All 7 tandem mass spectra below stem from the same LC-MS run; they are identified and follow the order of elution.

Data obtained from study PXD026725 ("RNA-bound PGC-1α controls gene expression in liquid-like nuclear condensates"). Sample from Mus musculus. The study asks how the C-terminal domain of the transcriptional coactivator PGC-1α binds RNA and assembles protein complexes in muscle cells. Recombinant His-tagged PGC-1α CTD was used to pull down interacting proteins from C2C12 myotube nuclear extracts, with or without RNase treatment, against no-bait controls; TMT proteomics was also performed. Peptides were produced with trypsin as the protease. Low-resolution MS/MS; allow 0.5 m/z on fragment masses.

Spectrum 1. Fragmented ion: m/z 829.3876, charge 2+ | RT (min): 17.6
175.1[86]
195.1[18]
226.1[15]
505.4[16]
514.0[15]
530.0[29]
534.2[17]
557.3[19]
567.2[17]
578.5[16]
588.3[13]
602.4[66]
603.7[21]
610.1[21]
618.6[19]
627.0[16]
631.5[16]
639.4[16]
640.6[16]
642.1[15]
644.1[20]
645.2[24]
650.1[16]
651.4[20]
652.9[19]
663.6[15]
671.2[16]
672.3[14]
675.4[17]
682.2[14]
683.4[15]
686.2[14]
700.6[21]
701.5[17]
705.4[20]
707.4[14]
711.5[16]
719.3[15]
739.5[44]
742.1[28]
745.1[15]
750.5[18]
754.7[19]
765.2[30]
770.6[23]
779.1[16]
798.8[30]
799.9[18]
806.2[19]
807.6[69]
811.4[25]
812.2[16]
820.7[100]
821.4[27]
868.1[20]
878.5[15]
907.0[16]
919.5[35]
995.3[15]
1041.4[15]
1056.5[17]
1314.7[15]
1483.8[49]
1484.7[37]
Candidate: TGPAGSEYRHPGASDR (0.99)
PTMs: none
Molecular formula: C68H104N24O25
Theoretical neutral mass: 1656.7604 Da
Intensity explained: 36%
Measured neutral mass: 1656.761 Da
Fragment annotation:
175.1,y(1)
505.4,y(5)
530.0,y(9)++
602.4,y(6)
739.5,y(7)
750.5,y(14)++
779.1,y(15)++
820.7,p-H2O++
878.5,y(8)-NH3
919.5,b(9)
1056.5,b(10)
1314.7,y(12)-NH3
1483.8,b(15)
1484.7,b(15) isotope

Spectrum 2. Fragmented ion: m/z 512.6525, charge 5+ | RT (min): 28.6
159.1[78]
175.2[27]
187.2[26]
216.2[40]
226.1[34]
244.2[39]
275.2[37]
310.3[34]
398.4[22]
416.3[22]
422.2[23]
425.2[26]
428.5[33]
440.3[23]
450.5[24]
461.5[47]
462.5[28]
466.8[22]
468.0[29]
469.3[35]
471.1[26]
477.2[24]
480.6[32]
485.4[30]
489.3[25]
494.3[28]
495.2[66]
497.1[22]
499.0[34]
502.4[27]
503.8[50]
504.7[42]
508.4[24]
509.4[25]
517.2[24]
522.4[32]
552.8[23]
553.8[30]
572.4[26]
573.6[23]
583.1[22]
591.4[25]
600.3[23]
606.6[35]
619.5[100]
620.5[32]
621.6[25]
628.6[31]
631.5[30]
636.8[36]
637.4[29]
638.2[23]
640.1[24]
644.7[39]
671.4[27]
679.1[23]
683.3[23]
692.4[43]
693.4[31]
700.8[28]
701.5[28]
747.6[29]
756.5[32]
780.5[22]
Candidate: SGWEENKSLQQGDEHSKPPHLR (0.90)
PTMs: none
Molecular formula: C109H167N35O37
Theoretical neutral mass: 2558.2262 Da
Intensity explained: 22%
Measured neutral mass: 2558.226 Da
Fragment annotation:
159.1,imm(W)
175.2,y(1)
416.3,b(7)++
425.2,y(3)
522.4,y(4)
619.5,y(5)
620.5,y(5) isotope
636.8,y(11)++
644.7,b(11)++
700.8,y(12)++ or y(18)+++
747.6,y(6)

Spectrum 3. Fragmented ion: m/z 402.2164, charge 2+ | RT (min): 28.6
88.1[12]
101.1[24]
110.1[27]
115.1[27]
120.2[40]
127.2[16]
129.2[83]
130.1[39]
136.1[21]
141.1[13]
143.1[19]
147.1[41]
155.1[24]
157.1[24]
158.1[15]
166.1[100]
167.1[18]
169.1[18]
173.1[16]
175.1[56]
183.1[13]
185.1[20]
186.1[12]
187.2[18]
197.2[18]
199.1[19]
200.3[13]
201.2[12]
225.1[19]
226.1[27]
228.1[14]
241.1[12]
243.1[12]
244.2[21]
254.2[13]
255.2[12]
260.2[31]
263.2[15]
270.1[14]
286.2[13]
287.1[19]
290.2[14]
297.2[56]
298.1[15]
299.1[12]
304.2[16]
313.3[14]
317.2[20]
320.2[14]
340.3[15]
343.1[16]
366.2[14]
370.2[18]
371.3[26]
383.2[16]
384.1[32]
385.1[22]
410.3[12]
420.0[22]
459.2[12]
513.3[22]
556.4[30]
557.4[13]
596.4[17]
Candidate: NSDGLGIK (0.85)
PTMs: none
Molecular formula: C33H58N10O13
Theoretical neutral mass: 802.4185 Da
Intensity explained: 14%
Measured neutral mass: 802.418 Da
Fragment annotation:
129.2,y(1)-H2O
147.1,y(1)
185.1,b(2)-NH3
260.2,y(2)
317.2,y(3) or b(3)

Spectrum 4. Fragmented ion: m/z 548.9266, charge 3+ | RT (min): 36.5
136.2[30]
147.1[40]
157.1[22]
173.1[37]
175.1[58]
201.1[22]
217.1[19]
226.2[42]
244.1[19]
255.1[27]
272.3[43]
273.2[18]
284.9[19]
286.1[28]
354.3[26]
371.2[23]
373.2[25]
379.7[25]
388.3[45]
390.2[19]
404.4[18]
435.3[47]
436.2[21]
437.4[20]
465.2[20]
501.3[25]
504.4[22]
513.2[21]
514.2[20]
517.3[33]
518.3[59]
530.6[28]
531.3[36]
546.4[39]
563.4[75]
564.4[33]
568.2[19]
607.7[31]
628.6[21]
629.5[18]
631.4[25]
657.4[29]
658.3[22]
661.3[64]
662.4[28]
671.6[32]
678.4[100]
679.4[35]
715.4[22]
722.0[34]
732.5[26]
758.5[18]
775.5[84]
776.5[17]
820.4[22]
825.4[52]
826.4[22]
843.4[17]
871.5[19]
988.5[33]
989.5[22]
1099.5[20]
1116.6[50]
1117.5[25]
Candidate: SSEPKQYFDQYPR (0.99)
PTMs: none
Molecular formula: C74H105N19O24
Theoretical neutral mass: 1643.7580 Da
Intensity explained: 45%
Measured neutral mass: 1643.758 Da
Fragment annotation:
136.2,imm(Y)
147.1,a(2)
157.1,b(2)-H2O or y(1)-H2O
175.1,b(2) or y(1)
272.3,y(2)
286.1,b(3)-H2O
373.2,a(4)
404.4,y(6)-H2O++
435.3,y(3)
546.4,y(4)-NH3
563.4,y(4)
564.4,y(4) isotope
657.4,b(6)
671.6,y(10)++
678.4,y(5)
679.4,y(5) isotope
820.4,b(7)
825.4,y(6)
826.4,y(6) isotope
988.5,y(7)
989.5,y(7) isotope
1099.5,y(8)-NH3
1116.6,y(8)
1117.5,y(8) isotope

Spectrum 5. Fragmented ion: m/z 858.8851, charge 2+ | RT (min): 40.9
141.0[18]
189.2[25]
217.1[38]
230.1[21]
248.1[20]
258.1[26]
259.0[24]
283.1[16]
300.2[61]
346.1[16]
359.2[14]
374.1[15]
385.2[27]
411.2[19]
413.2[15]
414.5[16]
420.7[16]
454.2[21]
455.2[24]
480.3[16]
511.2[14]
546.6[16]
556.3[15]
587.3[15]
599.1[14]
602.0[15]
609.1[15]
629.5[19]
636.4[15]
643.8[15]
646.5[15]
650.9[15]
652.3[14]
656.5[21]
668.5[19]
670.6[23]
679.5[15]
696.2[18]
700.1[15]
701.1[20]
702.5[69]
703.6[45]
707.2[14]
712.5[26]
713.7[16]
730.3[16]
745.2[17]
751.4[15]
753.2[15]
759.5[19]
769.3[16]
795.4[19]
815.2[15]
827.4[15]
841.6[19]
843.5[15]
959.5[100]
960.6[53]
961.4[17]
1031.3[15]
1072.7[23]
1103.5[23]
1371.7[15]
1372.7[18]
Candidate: SEEPSDLPC[Carbamidomethyl]PVEETK (0.99)
PTMs: carbamidomethylation on C9
Molecular formula: C71H113N17O30S
Theoretical neutral mass: 1715.7560 Da
Intensity explained: 29%
Measured neutral mass: 1715.756 Da
Fragment annotation:
189.2,a(2)
217.1,b(2)
248.1,y(2)
346.1,b(3)
359.2,y(3)-H2O
480.3,y(8)++
587.3,y(5)-H2O
702.5,y(6)
959.5,y(8)
960.6,y(8) isotope
1072.7,y(9)
1371.7,y(12)

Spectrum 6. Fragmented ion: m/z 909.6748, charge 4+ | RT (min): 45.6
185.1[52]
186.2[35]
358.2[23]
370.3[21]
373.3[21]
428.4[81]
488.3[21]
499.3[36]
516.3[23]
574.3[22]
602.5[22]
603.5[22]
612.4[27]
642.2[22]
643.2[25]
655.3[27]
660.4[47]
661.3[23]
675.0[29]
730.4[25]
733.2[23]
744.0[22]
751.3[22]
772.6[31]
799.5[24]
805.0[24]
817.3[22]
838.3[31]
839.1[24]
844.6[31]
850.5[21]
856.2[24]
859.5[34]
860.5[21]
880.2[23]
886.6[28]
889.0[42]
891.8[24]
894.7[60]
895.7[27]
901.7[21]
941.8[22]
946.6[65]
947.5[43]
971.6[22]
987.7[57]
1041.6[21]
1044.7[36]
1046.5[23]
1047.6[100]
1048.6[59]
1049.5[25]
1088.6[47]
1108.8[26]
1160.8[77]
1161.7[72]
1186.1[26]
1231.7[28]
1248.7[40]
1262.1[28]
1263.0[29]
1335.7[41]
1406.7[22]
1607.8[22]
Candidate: DGGKSAGSPSSDQDEKQLGQDESTAITSEQNDILK (0.99)
PTMs: none
Molecular formula: C146H239N43O65
Theoretical neutral mass: 3634.6718 Da
Intensity explained: 42%
Measured neutral mass: 3634.670 Da
Fragment annotation:
358.2,b(4)
373.3,y(3)
488.3,y(4) or a(6)
499.3,b(6)-NH3
516.3,b(6)
602.5,y(5)
660.4,b(8)
661.3,b(8) isotope
730.4,y(6)
838.3,b(17)++
844.6,b(10)
859.5,y(7)
860.5,y(7) isotope
894.7,b(18)++
946.6,y(8)
947.5,y(8) isotope
1044.7,b(21)++
1046.5,b(12)
1047.6,y(9)
1048.6,y(9) isotope
1088.6,b(32)+++
1160.8,y(10)
1231.7,y(11) or y(22)++

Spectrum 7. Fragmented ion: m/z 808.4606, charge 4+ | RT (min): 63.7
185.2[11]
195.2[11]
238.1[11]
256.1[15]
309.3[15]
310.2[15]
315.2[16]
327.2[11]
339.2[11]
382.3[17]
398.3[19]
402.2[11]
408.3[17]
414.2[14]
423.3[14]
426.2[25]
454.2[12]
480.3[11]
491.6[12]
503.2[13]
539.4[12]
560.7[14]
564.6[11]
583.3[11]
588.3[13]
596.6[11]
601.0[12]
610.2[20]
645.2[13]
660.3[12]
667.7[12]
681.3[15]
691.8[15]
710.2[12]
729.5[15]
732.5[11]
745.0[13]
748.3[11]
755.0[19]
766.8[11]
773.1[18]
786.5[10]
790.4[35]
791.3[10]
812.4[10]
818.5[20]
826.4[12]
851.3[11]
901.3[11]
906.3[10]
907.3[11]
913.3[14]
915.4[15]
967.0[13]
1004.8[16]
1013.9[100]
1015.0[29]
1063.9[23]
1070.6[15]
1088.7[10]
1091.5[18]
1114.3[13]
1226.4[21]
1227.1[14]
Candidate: GLPSAVALAPQTVPVEKDTSKAIETLLVSPAK (0.90)
PTMs: none
Molecular formula: C145H248N36O46
Theoretical neutral mass: 3229.8173 Da
Intensity explained: 26%
Measured neutral mass: 3229.813 Da
Fragment annotation:
315.2,y(3)
402.2,y(4)
408.3,b(5)-H2O
426.2,b(5)
729.5,y(14)++
851.3,y(16)++
915.4,y(17)++
1013.9,y(19)++
1070.6,y(10)
1088.7,b(12)-H2O
1226.4,y(23)++